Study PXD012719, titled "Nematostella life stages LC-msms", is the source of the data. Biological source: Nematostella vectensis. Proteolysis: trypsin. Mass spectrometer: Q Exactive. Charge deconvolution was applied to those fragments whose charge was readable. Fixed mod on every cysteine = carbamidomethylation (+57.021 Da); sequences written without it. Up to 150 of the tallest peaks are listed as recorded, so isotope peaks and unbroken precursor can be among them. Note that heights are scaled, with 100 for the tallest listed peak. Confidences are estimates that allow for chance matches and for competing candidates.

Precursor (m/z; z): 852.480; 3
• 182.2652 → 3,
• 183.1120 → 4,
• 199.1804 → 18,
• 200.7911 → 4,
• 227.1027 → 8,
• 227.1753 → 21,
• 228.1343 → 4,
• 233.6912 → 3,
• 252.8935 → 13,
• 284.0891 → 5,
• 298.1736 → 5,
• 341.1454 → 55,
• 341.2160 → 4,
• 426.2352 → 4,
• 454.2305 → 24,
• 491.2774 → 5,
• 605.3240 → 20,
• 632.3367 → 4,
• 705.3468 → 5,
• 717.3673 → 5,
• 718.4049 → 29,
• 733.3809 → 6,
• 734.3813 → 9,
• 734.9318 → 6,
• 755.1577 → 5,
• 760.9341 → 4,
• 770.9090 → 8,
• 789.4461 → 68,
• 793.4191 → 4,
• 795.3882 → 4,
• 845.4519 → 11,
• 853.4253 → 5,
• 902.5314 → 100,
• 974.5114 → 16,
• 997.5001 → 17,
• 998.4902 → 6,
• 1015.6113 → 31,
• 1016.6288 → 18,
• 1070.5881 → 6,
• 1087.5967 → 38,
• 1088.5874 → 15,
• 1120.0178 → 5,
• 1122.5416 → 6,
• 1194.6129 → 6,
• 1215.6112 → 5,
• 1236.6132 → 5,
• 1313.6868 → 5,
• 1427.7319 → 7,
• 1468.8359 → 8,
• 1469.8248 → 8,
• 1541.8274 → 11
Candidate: LLVGGFGLCGIPENLIIALNTSGVK
Match confidence: 90%
Could also be: none
Explained intensity: 67%; Cleavages seen: 11 of 24; From protein: Succinyl-CoA:3-ketoacid-coenzyme A transferase (NEMVEDRAFT_v1g180278, A7RNT1); Location: 59-83; Stretches of unproven order: V3-G10, P12-E13, T21-K25
Annotation: 199.1804 a2, 227.1027 internal PE, 227.1753 b2, 228.1343 internal NL, 341.1454 internal PEN, 341.2160 internal NLI, 454.2305 internal IPEN, 491.2774 y5, 605.3240 y6, 718.4049 y7, 789.4461 y8, 902.5314 y9, 974.5114 b10, 1015.6113 y10, 1087.5967 b11, 1313.6868 b13, 1427.7319 b14, 1468.8359 y14